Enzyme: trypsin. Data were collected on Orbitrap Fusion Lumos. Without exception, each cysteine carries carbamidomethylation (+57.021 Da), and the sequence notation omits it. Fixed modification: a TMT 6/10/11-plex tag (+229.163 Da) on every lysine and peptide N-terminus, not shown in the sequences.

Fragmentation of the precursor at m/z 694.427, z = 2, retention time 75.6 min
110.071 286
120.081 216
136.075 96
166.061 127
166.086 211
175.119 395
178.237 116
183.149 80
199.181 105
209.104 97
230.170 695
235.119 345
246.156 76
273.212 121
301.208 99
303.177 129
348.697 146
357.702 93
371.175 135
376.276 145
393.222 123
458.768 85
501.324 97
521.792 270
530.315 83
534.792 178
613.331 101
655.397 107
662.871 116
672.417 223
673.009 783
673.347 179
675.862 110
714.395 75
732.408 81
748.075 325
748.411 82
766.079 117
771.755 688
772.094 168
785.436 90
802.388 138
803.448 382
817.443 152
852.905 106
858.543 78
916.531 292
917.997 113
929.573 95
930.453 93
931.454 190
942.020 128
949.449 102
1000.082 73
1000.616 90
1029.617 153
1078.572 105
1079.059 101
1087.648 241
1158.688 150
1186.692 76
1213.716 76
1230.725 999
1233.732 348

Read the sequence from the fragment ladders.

The precursor has m/z 694.427 and charge 2+, which gives a neutral mass of 1386.839 Da.

y fragments, read from the C-terminus, starting with one water and one proton (19.018):
y1 175.119: +156.101 = R
y2 246.156: +71.037 = A
y 858.543: +612.387 = a gap, not read here
y 929.573: +71.030 = A
y 1000.616: +71.043 = A
y 1087.648: +87.032 = S
How far from the last y ion to MH+? 300.20 = A with the terminal +229.16

b series (read from the N-terminus; start 1.007, a proton):
b1 301.208: +300.201 = A with the terminal +229.16
b 530.315: +229.107 = perhaps Q + T (order unknown)
b 732.408: +202.093 = perhaps A + M, or T + T (order unknown)
b 803.448: +71.040 = A
b 916.531: +113.083 = L/I
b 1029.617: +113.086 = L/I
The whole peptide (MH+ - H2O) lies 340.22 above the last b ion, matching a gap, not read here

Between the cleavages of b 1029.617 and y 246.156, by the precursor mass: 113.08 = L/I

Combined: ASAA(202.093 Da)ALLLAR. These steps give only the mass of each gap. Each L may be isoleucine.

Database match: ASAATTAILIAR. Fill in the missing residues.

- TT: calculated 202.095, observed 202.093
Calculated mass 1386.840 Da; observed 1386.839 Da.

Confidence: 99%
Fragment ions:
m/z 175.119: y1
m/z 230.170: whole tag
m/z 246.156: y2
m/z 273.212: a1
m/z 301.208: b1
m/z 530.315: b4
m/z 714.395: b6-H2O
m/z 732.408: b6
m/z 785.436: b7-H2O
m/z 803.448: b7
m/z 858.543: y8
m/z 916.531: b8
m/z 929.573: y9
m/z 1000.616: y10
m/z 1029.617: b9
m/z 1087.648: y11